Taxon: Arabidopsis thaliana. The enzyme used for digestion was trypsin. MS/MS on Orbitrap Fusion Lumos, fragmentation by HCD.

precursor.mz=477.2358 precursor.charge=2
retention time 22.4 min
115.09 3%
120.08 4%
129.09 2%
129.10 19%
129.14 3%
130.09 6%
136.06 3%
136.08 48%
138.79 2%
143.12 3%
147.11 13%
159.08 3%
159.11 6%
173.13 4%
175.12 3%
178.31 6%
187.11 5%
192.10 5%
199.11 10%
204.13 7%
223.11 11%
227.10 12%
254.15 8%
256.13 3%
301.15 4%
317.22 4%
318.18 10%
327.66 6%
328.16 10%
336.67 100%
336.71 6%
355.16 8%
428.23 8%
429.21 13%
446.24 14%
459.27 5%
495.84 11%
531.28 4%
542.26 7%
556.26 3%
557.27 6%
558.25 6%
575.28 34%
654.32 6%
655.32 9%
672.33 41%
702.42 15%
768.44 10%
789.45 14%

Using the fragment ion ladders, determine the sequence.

Precursor m/z 477.2358, charge 2+, neutral mass 952.457 Da.

y fragments, read from the C-terminus, starting with one water and one proton (19.018):
y1 147.11: +128.09 = K
y2 204.13: +57.02 = G
y3 318.18: +114.05 = N
y4 446.24: +128.06 = Q
y5 575.28: +129.04 = E
y6 672.33: +97.05 = P
Between the last y ion and the whole peptide (MH+): 281.13 = a gap (residues unknown)

Combined: [281.13]PEQNGK. These steps give only the mass of each gap.

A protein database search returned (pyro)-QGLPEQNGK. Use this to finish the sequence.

Gap 281.13 -> (pyro)-QGL (281.138)
Total: 952.461 Da calculated, 952.457 Da from the precursor.

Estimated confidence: 0.99
Peak labels: 129.10 [y1-18]; 130.09 [y1-17]; 147.11 [y1]; 187.11 [y2-17]; 199.11 [internal PE-28]; 204.13 [y2]; 227.10 [internal PE]; 254.15 [a3]; 301.15 [y3-17]; 318.18 [y3]; 327.66 [y6-18^2]; 336.67 [y6^2]; 355.16 [internal PEQ]; 428.23 [y4-18]; 429.21 [y4-17]; 446.24 [y4]; 557.27 [y5-18]; 558.25 [y5-17]; 575.28 [y5]; 654.32 [y6-18]; 672.33 [y6]